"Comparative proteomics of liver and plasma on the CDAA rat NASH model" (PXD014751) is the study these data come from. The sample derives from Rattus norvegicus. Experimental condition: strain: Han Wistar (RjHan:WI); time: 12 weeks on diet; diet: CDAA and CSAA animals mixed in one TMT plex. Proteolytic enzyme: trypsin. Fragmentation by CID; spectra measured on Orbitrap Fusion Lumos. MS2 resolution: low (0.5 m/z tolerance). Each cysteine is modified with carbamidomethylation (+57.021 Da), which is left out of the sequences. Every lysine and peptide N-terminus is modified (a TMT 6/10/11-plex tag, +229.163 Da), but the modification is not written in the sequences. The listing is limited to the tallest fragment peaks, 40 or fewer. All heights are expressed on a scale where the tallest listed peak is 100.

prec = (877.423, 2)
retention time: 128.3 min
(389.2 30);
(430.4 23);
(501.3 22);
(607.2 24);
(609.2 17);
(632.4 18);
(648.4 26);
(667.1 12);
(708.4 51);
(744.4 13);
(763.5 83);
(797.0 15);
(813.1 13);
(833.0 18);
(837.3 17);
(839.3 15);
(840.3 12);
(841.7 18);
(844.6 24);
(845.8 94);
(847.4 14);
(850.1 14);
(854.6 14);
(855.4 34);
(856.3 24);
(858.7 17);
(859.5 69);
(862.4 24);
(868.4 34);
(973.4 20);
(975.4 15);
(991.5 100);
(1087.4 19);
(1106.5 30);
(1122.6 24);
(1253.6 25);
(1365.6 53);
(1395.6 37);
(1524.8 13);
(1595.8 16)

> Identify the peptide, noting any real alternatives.
EAAFDETEQDLTR, near certain, 99%

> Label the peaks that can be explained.
389.2,y_3 +LTR
632.4,y_5 +QD
862.4,y_7 +TE
991.5,y_8 +E
1106.5,y_9 +D
1253.6,y_10 +F
1395.6,y_12 +AA
430.4,b_2 +EA
501.3,b_3 +A
648.4,b_4 +F
763.5,b_5 +D
1122.6,b_8 +ETE
1365.6,b_10 +QD
744.4,y_6-17
973.4,y_8-18
975.4,b_7-18
868.4,precursor-18^2+